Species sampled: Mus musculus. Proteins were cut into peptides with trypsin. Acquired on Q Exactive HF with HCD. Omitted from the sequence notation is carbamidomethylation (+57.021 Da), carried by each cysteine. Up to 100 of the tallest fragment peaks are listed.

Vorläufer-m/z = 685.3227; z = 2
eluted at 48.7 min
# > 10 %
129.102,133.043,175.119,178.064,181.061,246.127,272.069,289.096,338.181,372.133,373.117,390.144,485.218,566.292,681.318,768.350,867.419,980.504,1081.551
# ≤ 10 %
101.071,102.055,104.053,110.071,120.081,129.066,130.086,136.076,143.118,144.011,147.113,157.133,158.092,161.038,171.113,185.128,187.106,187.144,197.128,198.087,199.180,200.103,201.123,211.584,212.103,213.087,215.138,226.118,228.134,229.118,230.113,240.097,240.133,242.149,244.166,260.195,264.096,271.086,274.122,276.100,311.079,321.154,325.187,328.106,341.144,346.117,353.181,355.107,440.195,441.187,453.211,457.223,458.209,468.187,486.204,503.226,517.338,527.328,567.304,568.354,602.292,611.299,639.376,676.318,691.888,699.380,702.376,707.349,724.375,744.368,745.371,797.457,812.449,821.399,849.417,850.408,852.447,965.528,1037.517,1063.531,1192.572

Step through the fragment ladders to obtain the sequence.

Precursor m/z 685.3227, charge 2+, neutral mass 1368.631 Da.

y ions: C-terminus first, starting mass water plus a proton (19.018):
y1 175.119: +156.101 = R
y2 338.181: +163.062 = Y
y3 453.211: +115.030 = D
y4 566.292: +113.081 = L/I
y5 681.318: +115.026 = D
y6 768.350: +87.032 = S
y7 867.419: +99.069 = V
y8 980.504: +113.085 = L/I
y9 1081.551: +101.047 = T
Last y -> MH+ (whole peptide): 288.09 = perhaps C(+57.02) + Q (order unknown)

We read the b series from the N-terminus, starting from a proton (1.007):
b2 289.096: +288.089 = perhaps C(+57.02) + Q (order unknown)
b3 390.144: +101.048 = T
b4 503.226: +113.082 = L/I
b5 602.292: +99.066 = V

Result: {288.089}TLVSDLDYR, incomplete where a mass is shown. Leu and Ile weigh the same, so both are written L.

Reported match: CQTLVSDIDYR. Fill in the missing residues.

- C(+57.02)Q: calculated 288.089, observed 288.089
Its calculated mass is 1368.634 Da, and the precursor gives 1368.631.

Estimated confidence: secure, 99%
Assigned peaks:
101.07 → immonium Q
133.04 → a1
136.08 → immonium Y
158.09 → y1-NH3
175.12 → y1
187.11 → int VS
187.14 → int TL-CO
197.13 → int TL-H2O
201.12 → int DI-CO
212.10 → int QT-H2O
215.14 → int TL
229.12 → int DI
230.11 → int QT
271.09 → b2-H2O
272.07 → b2-NH3
289.10 → b2
321.15 → y2-NH3
338.18 → y2
372.13 → b3-H2O
373.12 → b3-NH3
390.14 → b3
453.21 → y3
485.22 → b4-H2O
486.20 → b4-NH3
503.23 → b4
566.29 → y4
602.29 → b5
676.32 → parent-H2O²⁺
681.32 → y5
768.35 → y6
849.42 → y7-H2O
867.42 → y7
980.50 → y8
1063.53 → y9-H2O
1081.55 → y9
1192.57 → y10-NH3